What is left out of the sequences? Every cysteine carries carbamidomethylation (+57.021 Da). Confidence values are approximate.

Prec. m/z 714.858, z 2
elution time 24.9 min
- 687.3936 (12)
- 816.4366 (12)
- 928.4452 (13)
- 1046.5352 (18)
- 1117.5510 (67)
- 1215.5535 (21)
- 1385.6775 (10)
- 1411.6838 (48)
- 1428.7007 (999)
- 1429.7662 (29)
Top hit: PVDATEEQVRER
Assignment confidence: 90%
Mods: none; Protein: Leucine--tRNA ligase (leuS, Q8XBN8); Species: Escherichia coli; Neutral mass: 1427.701 Da
Assigned peaks: 687.3936 y5, 816.4366 y6, 928.4452 y7-17, 1046.5352 y8, 1117.5510 y9, 1215.5535 y10-17, 1428.7007 precursor

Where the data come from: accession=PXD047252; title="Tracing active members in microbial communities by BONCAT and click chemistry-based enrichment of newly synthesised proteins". Species in the dataset: Saccharomyces cerevisiae and Escherichia coli str. K-12 substr. W3110. Sample details: extract: newly synthesised protein eluate (amino acid-blocked streptavidin beads). The sample was digested using trypsin. Instrument of acquisition: Bruker Daltonics timsTOF series.